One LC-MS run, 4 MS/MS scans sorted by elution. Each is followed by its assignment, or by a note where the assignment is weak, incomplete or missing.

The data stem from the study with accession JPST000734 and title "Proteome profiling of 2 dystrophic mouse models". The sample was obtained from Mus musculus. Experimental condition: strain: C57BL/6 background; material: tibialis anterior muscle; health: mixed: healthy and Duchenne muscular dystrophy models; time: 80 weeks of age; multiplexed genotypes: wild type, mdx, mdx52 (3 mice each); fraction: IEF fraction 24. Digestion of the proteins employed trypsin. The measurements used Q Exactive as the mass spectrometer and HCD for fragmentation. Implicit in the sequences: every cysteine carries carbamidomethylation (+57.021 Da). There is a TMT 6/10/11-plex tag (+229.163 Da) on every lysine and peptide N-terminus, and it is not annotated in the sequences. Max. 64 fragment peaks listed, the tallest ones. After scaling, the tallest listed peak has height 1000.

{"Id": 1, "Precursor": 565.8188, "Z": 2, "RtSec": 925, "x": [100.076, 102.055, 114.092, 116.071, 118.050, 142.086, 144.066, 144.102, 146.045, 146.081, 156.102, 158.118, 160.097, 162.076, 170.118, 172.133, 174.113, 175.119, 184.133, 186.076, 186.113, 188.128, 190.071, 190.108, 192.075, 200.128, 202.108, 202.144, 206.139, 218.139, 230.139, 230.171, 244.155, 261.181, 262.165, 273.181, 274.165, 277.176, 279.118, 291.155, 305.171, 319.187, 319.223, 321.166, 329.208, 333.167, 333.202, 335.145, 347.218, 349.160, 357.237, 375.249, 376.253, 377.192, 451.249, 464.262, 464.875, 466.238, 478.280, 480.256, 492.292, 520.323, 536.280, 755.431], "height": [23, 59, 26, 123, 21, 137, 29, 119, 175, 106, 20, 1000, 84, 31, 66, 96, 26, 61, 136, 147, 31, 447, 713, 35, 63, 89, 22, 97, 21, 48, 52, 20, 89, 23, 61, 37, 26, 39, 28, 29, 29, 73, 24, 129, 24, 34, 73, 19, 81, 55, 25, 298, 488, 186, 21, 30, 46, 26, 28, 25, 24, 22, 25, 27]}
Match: none found

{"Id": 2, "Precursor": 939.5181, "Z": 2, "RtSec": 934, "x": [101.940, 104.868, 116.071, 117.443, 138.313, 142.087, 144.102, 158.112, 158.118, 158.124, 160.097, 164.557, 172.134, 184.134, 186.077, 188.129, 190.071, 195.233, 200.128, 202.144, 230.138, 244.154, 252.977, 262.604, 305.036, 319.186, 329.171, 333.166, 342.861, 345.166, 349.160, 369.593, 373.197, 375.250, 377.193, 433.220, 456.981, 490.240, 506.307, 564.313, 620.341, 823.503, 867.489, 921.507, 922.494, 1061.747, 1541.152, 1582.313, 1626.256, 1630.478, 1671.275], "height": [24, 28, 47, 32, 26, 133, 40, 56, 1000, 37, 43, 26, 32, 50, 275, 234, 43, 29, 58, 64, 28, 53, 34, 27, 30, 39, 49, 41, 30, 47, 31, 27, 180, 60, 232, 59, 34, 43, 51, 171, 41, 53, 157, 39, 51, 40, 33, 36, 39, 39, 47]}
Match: unassigned

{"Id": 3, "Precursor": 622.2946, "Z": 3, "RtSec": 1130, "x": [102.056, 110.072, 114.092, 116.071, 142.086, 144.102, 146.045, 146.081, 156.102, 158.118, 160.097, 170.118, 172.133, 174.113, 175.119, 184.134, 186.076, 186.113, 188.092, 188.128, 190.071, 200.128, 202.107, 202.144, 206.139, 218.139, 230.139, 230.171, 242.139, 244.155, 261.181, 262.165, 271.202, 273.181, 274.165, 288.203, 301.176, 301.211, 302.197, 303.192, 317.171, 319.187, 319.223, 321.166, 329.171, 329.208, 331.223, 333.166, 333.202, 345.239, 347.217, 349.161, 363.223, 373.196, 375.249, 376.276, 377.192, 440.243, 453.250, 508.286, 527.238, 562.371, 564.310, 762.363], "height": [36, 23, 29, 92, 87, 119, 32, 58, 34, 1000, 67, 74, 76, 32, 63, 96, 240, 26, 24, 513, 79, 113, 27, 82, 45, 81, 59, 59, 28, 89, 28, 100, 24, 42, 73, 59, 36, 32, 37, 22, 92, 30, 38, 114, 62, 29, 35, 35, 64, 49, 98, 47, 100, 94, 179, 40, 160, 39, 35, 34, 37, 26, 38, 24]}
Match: none found

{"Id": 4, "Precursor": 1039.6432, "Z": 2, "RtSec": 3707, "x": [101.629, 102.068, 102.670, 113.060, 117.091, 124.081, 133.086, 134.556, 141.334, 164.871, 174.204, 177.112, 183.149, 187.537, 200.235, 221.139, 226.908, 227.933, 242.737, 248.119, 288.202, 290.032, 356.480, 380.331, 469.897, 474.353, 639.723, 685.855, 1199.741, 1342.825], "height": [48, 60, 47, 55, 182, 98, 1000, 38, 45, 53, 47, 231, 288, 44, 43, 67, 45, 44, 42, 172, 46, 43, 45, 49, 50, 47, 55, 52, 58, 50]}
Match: no reliable match